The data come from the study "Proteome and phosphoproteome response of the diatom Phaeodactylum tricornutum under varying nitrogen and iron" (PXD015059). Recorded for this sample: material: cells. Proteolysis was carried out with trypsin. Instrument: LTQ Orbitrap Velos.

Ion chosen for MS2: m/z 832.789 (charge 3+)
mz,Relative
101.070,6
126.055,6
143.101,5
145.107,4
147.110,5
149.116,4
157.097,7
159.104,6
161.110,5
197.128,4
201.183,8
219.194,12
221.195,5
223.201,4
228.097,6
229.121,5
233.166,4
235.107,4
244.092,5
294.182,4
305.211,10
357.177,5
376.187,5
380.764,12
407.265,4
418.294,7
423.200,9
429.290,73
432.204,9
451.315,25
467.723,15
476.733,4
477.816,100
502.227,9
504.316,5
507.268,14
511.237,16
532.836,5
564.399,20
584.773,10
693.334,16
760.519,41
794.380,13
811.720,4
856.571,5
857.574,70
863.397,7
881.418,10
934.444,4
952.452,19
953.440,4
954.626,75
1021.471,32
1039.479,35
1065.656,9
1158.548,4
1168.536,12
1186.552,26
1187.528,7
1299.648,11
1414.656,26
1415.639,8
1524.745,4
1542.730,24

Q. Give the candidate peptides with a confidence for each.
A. (+304.21)-SDGETSASFLDQPPPVIK(+304.21)
Match confidence: high
Could also be: none

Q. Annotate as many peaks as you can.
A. 477.82 [y6 2+], 954.63 [y6], 429.29 [y5 2+], 857.57 [y5], 760.52 [y4], 1039.48 [b8], 1021.47 [b8-H2O], 1186.55 [b9], 1414.66 [b11], 451.32 [y1], 1542.73 [b12], 564.40 [y2], 952.45 [b7], 693.33 [b4], 507.27 [b2], 794.38 [b5], 1168.54 [b9-H2O], 380.76 [y4 2+], 1299.65 [b10], 305.21 [cleaved tag], 881.42 [b6], 1065.66 [y7-NH3], 863.40 [b6-H2O], 101.07 [imm(Q)], 504.32 [internal PPPVI], 244.09 [internal DQ], 376.19 [internal FLD], 357.18 [internal LDQ], 294.18 [internal PPV], 934.44 [b7-H2O], 197.13 [internal PV], 1158.55 [a9], 235.11 [internal SF], 407.27 [internal PPVI]

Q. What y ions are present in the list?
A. y1, y2, y4, y5 and y6.

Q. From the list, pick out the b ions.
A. b2, b4, b5, b6, b7, b8, b9, b10, b11 and b12.